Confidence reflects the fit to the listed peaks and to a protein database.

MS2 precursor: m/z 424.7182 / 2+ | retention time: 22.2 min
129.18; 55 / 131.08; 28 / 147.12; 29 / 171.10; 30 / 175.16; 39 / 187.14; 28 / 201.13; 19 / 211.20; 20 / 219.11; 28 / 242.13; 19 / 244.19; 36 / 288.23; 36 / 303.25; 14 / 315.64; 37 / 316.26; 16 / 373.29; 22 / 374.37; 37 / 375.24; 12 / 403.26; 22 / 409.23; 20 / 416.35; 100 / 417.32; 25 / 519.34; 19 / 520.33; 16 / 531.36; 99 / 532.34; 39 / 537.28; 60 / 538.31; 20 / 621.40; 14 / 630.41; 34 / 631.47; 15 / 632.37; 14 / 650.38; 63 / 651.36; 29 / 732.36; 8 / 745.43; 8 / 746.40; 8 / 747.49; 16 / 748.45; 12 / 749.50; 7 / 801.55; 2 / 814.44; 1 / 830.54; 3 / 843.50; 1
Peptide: CDVDIRK (confident, 99%)
Modified residues: none
Matched intensity: 45%
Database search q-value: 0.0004
Order not shown by the fragments: none
Identified fragments:
129.18; 55 = y1-H2O / 131.08; 28 = ? / 147.12; 29 = y1 / 171.10; 30 = ? / 175.16; 39 = ? / 187.14; 28 = ? / 201.13; 19 = b2-H2O / 211.20; 20 = ? / 219.11; 28 = b2 / 242.13; 19 = ? / 244.19; 36 = ? / 288.23; 36 = ? / 303.25; 14 = y2 / 315.64; 37 = y5++ / 316.26; 16 = ? / 373.29; 22 = y6++ / 374.37; 37 = ? / 375.24; 12 = ? / 403.26; 22 = ? / 409.23; 20 = ? / 416.35; 100 = y3 / 417.32; 25 = y3 isotope / 519.34; 19 = ? / 520.33; 16 = ? / 531.36; 99 = y4 / 532.34; 39 = y4 isotope / 537.28; 60 = ? / 538.31; 20 = ? / 621.40; 14 = ? / 630.41; 34 = y5 / 631.47; 15 = y5 isotope / 632.37; 14 = ? / 650.38; 63 = ? / 651.36; 29 = ? / 732.36; 8 = ? / 745.43; 8 = y6 / 746.40; 8 = ? / 747.49; 16 = ? / 748.45; 12 = ? / 749.50; 7 = ? / 801.55; 2 = ? / 814.44; 1 = ? / 830.54; 3 = ? / 843.50; 1 = ?

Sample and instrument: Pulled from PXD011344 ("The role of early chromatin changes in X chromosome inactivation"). This one is from Mus musculus. enzyme=trypsin. The mass spectrometer used was Orbitrap Fusion, with HCD as the fragmentation method. Fragment m/z values are accurate only to about 0.5.